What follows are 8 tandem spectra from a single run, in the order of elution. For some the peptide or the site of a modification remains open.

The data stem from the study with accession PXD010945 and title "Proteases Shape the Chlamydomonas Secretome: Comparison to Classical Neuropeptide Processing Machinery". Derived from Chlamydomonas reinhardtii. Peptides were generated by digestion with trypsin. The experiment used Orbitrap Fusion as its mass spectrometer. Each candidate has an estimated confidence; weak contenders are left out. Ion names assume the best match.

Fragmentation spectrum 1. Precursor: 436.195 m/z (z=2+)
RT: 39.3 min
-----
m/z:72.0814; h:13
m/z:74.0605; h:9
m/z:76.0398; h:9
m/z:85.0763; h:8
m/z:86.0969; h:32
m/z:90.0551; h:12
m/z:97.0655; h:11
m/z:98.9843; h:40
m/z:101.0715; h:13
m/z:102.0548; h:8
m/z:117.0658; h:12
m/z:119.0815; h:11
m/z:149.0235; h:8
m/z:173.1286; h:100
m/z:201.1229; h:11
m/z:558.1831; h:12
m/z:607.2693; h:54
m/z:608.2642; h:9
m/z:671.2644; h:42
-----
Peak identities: y5 = 671.2644 | b2 +SI = 201.1229 | y5-CH4SO = 607.2693 | a2 = 173.1286 | immonium L/I = 86.0969
First choice: SIMAM[+15.9949]M[+15.9949]R
Confidence: less likely
Not ruled out: SIM[+15.9949]AM[+15.9949]MR - less likely; SIM[+15.9949]AMM[+15.9949]R - less likely
Too few site-determining ions to place the modification firmly.

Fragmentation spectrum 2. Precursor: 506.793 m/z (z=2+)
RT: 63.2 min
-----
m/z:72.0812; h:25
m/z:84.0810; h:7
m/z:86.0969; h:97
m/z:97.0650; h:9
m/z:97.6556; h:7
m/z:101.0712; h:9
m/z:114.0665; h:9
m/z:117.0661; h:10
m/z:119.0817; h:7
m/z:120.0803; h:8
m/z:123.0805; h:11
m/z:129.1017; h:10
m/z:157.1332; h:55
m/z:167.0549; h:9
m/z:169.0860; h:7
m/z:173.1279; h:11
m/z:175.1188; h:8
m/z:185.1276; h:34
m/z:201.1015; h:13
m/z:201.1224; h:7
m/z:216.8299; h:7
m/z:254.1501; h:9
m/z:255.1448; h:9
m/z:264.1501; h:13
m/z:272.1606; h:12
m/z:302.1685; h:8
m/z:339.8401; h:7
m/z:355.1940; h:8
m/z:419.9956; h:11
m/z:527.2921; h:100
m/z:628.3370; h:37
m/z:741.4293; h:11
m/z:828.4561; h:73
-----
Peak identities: y1 +R = 175.1188 | y5 = 527.2921 | y5 2+ = 264.1501 | y6 +T = 628.3370 | y7 +L = 741.4293 | y8 +S = 828.4561 | b2 +AL = 185.1276 | b3 +S = 272.1606 | y2-NH3 = 255.1448 | b3-H2O = 254.1501 | a2 = 157.1332 | int(LS-CO) = 173.1279 | int(LS) = 201.1224 | int(SLT) = 302.1685 | immonium L/I = 86.0969
First choice: ALSLTPSAPR
Confidence: almost certain
Chemical formula: C44H77N13O14

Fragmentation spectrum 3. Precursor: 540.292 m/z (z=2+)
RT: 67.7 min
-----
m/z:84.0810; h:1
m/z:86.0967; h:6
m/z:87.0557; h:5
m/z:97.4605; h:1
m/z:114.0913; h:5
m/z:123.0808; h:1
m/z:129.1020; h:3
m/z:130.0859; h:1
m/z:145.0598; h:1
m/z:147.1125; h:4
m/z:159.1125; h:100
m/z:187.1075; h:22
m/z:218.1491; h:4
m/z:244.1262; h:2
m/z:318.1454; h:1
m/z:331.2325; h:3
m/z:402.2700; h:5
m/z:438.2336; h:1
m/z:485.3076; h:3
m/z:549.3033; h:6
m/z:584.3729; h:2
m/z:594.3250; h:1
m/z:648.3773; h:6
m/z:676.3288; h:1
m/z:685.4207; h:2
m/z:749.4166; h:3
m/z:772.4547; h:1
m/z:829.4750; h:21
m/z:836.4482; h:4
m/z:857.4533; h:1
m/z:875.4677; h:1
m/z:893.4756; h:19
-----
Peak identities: y1 +K = 147.1125 | y2 +A = 218.1491 | y3 +L = 331.2325 | y4 +A = 402.2700 | y5 +M[+15.9949] = 549.3033 | y6 +V = 648.3773 | y7 +T = 749.4166 | y8 +S = 836.4482 | y9 +G = 893.4756 | b2 +SV = 187.1075 | b3 +G = 244.1262 | y1-H2O = 129.1020 | y1-NH3 = 130.0859 | y5-CH4SO = 485.3076 | y6-CH4SO = 584.3729 | y7-CH4SO = 685.4207 | y8-CH4SO = 772.4547 | y9-CH4SO = 829.4750 | y9-H2O = 875.4677 | y9-H2O 2+ = 438.2336 | a2 = 159.1125 | int(GS) = 145.0598 | int(VM[+15.9949]A) = 318.1454 | immonium K-NH3 = 84.0810 | immonium L/I = 86.0967
First choice: SVGSTVM[+15.9949]ALAK
Confidence: almost certain
Chemical formula: C45H82N12O16S

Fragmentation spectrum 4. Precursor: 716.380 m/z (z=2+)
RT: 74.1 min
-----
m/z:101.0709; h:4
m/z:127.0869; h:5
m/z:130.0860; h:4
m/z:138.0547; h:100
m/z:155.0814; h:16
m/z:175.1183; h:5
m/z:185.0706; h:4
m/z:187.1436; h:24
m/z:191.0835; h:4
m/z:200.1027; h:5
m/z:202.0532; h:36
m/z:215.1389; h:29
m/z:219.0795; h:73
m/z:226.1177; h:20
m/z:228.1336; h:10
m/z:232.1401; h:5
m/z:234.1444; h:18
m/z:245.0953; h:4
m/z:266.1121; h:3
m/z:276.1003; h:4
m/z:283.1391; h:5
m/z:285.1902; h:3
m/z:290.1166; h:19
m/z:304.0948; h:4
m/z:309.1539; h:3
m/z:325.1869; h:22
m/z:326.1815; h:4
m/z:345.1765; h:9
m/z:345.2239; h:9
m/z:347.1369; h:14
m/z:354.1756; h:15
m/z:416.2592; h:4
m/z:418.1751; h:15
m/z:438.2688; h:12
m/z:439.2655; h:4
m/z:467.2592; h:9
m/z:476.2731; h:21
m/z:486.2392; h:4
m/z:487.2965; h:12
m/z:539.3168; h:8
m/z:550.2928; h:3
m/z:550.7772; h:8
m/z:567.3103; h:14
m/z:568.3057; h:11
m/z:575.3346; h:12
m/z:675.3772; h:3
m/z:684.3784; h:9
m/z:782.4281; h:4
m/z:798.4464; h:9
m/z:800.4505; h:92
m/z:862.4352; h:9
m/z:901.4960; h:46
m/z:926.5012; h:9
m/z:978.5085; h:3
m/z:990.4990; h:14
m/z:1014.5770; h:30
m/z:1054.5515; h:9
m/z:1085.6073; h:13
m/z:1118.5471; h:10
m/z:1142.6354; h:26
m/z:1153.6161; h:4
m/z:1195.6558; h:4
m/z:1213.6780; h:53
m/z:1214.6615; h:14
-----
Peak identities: y2 +SK = 234.1444 | y4 +LE = 476.2731 | y5 +V = 575.3346 | y7 +PQ = 800.4505 | y8 +T = 901.4960 | y9 +L = 1014.5770 | y11 +GA = 1142.6354 | y12 +A = 1213.6780 | b2 +AM[+15.9949] = 219.0795 | b3 +A = 290.1166 | b4 +G = 347.1369 | b5 +A = 418.1751 | y1-NH3 = 130.0860 | y3-H2O = 345.1765 | y12-H2O = 1195.6558 | b2-CH4SO = 155.0814 | b3-CH4SO = 226.1177 | b4-CH4SO = 283.1391 | b5-CH4SO = 354.1756 | b6-CH4SO = 467.2592 | b7-CH4SO = 568.3057 | a2 = 191.0835 | precursor-CH4SO 2+ = 684.3784 | int(LT-CO) = 187.1436 | int(AGA) = 200.1027 | int(LT) = 215.1389 | int(QV) = 228.1336 | int(M[+15.9949]AG) = 276.1003 | int(PQV) = 325.1869 | int(PQVL) = 438.2688 | int(PQVLE) = 567.3103 | immonium Q = 101.0709
First choice: AM[+15.9949]AGALTPQVLESK
Confidence: almost certain
Chemical formula: C61H106N16O21S

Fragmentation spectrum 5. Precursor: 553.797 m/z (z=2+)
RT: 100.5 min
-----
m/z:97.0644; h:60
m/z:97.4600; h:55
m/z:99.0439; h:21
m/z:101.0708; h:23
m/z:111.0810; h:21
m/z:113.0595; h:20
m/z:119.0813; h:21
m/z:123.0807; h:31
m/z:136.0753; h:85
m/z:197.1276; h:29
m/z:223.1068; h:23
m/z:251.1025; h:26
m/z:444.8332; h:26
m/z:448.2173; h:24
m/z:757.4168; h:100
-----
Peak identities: y3 +WDK = 448.2173 | y6 +PVL = 757.4168 | b2 +YS = 251.1025 | a2 = 223.1068 | int(VP) = 197.1276 | immonium Y = 136.0753
First choice: YSVPVLWDK
Confidence: highly likely
Chemical formula: C54H79N11O14

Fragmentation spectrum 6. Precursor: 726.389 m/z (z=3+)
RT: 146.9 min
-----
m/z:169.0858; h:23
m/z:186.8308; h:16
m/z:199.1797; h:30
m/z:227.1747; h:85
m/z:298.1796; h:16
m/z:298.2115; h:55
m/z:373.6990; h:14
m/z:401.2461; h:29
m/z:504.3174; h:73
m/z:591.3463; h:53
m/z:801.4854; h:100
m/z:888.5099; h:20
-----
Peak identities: y4 = 504.3174 | y5 +S = 591.3463 | y7 +PL = 801.4854 | y7 2+ = 401.2461 | y8 +S = 888.5099 | b2 +LL = 227.1747 | b3 +A = 298.2115 | a2 = 199.1797
First choice: LLALGFNTGDADTSPLSPFLK
Confidence: highly likely
Chemical formula: C100H157N23O31

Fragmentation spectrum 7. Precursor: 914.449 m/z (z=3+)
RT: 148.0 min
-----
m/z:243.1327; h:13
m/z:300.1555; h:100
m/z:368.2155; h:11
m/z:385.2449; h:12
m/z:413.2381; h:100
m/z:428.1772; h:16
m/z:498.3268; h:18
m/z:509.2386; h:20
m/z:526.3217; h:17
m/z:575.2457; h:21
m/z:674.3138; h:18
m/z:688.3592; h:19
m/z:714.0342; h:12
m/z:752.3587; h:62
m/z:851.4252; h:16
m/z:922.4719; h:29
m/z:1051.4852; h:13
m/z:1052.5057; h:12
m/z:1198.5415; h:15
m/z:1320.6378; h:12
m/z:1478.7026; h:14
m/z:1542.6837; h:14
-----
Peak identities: y4 = 509.2386 | y7 +GSV = 752.3587 | y8 +V = 851.4252 | y9 +A = 922.4719 | y11 +M[+15.9949]E = 1198.5415 | b3 +GLE = 300.1555 | b4 +L = 413.2381 | b5 +I = 526.3217 | y7-CH4SO = 688.3592 | y13-CH4SO = 1320.6378 | y15-CH4SO = 1478.7026 | y20-NH3 2+ = 1051.4852 | a4 = 385.2449 | a5 = 498.3268 | int(LE) = 243.1327 | int(PSEN) = 428.1772 | int(PSENF) = 575.2457 | int(PSENFV) = 674.3138
First choice: GLELIPSENFVSASVM[+15.9949]EAVGSVM[+15.9949]TNK
Confidence: highly likely
Chemical formula: C117H193N29O42S2

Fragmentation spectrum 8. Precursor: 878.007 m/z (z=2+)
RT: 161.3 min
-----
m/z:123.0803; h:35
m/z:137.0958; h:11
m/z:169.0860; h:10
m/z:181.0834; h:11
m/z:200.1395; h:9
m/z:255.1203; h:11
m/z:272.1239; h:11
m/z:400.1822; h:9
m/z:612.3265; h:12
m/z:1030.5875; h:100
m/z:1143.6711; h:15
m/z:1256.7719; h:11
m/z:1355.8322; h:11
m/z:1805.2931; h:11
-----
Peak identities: y10 = 1030.5875 | y11 +L = 1143.6711 | y12 +L = 1256.7719 | y13 +V = 1355.8322 | b3 +DGV = 272.1239 | b4 +Q = 400.1822 | b6 +VL = 612.3265 | y2-H2O = 200.1395
First choice: DGVQVLLPLAGLFDVAK
Confidence: highly likely
Chemical formula: C82H135N19O23